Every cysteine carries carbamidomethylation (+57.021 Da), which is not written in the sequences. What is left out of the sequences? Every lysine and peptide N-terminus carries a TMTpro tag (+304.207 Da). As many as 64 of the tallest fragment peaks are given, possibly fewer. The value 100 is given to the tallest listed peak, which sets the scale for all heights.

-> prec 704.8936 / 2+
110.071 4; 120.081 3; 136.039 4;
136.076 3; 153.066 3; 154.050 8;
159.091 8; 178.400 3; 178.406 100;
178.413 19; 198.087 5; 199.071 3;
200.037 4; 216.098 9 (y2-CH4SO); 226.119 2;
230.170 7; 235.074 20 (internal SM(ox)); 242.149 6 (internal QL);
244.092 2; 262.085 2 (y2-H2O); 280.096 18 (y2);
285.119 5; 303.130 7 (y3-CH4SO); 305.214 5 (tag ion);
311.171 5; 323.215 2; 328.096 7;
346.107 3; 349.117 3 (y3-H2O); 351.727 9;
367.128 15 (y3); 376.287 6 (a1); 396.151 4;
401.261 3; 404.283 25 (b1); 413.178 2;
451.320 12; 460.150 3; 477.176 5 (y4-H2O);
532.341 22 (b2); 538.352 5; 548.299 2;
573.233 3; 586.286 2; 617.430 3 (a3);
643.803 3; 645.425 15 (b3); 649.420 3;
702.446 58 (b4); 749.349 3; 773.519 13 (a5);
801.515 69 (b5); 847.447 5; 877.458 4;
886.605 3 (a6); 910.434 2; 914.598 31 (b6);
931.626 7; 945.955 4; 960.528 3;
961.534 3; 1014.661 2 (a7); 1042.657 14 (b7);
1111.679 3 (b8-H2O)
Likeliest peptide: VQLGVLQSM(ox)N
Confidence: 99%
Modifications: oxidation on M9; Precursor mass error: +0.7 ppm; Share of listed intensity explained: 56%; Observed mass: 1407.773 Da

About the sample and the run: The sample comes from Homo sapiens. The sample: strain: HCT116; material: cell lysate; extract: soluble fraction after 48-58 °C heat gradient; multiplexed treatments: water control, O-acetyl-ADP-ribose, ADP-ribose, nicotinamide, NAD, AMP (1 mM each). The enzyme used for digestion was trypsin. The peptide ions were fragmented by HCD; the mass spectrometer was Orbitrap Fusion Lumos.